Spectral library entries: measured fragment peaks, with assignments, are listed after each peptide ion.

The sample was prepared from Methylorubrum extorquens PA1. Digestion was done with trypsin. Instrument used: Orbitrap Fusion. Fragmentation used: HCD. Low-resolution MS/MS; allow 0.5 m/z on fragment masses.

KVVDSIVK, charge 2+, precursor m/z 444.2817
769.5	3
760.6	13 <y7 isotope>
759.5	38 <y7>
742.6	3
741.5	3
661.5	14 <y6 isotope>
660.4	69 <y6>
643.5	8
642.5	10 <b6>
625.4	4
624.4	4 <b6-H2O>
614.5	3
613.5	4
607.2	4
561.4	9 <y5>
529.3	5 <b5>
514.3	10
512.3	4 <b5-NH3>
511.4	4 <b5-H2O>
496.3	5
494.4	3
486.4	3
447.3	4 <y4 isotope>
446.4	13 <y4>
436.3	9
435.7	29
429.1	4
426.7	3
425.3	4 <b4-NH3>
420.9	4
415.1	12
409.3	5
401.3	7
397.2	9
383.2	7
381.3	3
358.9	21
341.0	17
327.3	6 <b3>
316.1	4
302.1	5
299.5	11
298.1	4
282.2	3
264.5	3
246.1	20 <y2>
228.2	9 <b2>
215.1	4
211.1	8 <b2-NH3>
210.2	4 <b2-H2O>
201.2	4
200.1	4 <a2>
184.3	3
183.2	23
171.1	4
167.2	3
155.2	3
149.1	4
147.1	39 <y1>
143.1	3
136.2	6
130.2	25
129.1	100 <y1-H2O>
110.2	5
P(correct): 99%

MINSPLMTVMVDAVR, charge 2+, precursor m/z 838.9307
1433.8	13
1432.7	10 <y13>
1319.6	22
1318.8	20 <y12>
1232.7	85
1231.8	58 <y11>
1135.8	18
1086.8	13
1023.6	11
1022.7	30 <y9 isotope>
1021.7	60 <y9>
991.4	21
983.0	10
957.8	11
956.3	38
891.5	59
890.6	58 <y8>
842.2	20
790.6	15 <y7 isotope>
789.6	38 <y7>
726.8	28
708.8	10
700.6	9
699.2	9
691.4	26 <y6 isotope>
690.5	44 <y6>
658.5	12
645.4	11
628.1	12
616.8	67 <y11++>
603.9	30
592.1	10
559.2	15 <y5 or y10-H2O++>
543.5	13 <b5>
540.2	9
512.5	16
461.1	11
460.2	25 <y4>
447.3	12
446.1	24 <b4 or y8++>
412.4	12
395.1	13
359.1	36 <b3>
345.2	13 <y3>
343.3	11
342.3	13 <b3-NH3>
315.2	17
299.2	14
288.2	10
280.1	10
246.1	11
245.1	50 <b2>
230.1	9
228.2	17
218.1	15
217.1	100 <a2>
211.2	18
202.0	23
183.2	28
175.2	10
174.3	14
172.1	35
157.1	9 <y1-H2O>
120.3	13
P(correct): 99%